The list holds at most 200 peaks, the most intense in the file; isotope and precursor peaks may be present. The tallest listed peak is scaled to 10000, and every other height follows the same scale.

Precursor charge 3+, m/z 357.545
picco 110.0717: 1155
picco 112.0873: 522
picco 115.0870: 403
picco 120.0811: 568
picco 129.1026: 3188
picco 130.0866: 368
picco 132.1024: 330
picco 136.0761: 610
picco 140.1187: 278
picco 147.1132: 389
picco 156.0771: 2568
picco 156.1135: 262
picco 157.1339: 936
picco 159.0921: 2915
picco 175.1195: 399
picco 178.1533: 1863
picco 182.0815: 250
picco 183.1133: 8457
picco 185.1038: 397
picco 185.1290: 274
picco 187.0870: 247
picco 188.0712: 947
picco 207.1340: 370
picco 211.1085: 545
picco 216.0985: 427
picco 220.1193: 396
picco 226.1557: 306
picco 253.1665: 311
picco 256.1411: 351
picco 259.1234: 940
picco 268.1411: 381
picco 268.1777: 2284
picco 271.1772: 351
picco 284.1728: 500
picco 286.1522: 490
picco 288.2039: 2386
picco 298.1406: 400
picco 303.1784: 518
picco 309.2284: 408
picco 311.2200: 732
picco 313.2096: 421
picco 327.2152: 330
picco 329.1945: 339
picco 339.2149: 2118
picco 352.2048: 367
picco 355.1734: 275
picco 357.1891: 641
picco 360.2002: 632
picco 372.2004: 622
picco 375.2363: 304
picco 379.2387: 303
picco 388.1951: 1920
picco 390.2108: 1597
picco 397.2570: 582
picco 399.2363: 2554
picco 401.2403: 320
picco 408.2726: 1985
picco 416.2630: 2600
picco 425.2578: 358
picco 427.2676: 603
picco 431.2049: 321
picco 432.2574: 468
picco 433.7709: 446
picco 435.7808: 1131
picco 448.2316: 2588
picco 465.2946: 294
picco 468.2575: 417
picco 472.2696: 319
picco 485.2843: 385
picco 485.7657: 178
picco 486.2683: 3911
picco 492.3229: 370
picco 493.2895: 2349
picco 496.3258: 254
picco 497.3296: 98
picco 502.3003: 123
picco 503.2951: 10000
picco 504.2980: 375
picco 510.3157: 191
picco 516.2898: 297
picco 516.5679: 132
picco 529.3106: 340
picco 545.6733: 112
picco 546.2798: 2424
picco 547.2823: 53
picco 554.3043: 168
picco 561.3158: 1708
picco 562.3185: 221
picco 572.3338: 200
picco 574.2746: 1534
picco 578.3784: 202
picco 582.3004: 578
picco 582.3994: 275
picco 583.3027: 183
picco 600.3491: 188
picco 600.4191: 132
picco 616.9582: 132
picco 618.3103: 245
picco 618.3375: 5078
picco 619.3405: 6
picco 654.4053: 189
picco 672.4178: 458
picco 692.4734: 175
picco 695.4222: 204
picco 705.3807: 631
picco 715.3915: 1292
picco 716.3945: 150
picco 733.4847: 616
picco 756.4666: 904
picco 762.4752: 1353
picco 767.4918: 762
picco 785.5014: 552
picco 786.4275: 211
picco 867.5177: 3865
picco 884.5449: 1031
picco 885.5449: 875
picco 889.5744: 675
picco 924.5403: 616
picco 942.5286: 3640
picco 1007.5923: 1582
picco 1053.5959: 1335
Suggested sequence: KRAPGIRSW 99%
Modifications: none
Monoisotopic mass: 1069.6145 Da
Bond coverage: 7 of 8
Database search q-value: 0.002
From protein: Cytochrome b-245 chaperone 1 (CYBC1, Q9BQA9)
Location: 16-24
Taxon: Homo sapiens
Measured neutral mass: 1069.613 Da
Ions assigned:
112.0873  R-17 immonium
159.0921  W immonium
187.0870  y1-18
268.1777  b2-17
327.2152  internal GIR
339.2149  b3-17
425.2578  b8-17^2+
431.2049  y3-17
433.7709  b8^2+
448.2316  y3
493.2895  b5-17
510.3157  b5
561.3158  y4
562.3185  y4 iso1
618.3375  y5
619.3405  y5 iso1
715.3915  y6
716.3945  y6 iso1
762.4752  b7-17
786.4275  y7
942.5286  y8

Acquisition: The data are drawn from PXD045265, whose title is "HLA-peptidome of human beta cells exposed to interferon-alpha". Origin (species): Homo sapiens. Sample details: strain: ECN90 beta-cell line; material: pancreatic beta cells; treatment: interferon-alpha; fraction: odd HPLC fractions pool. These peptides were analyzed without prior protease digestion. Acquisition was done on Q Exactive HF.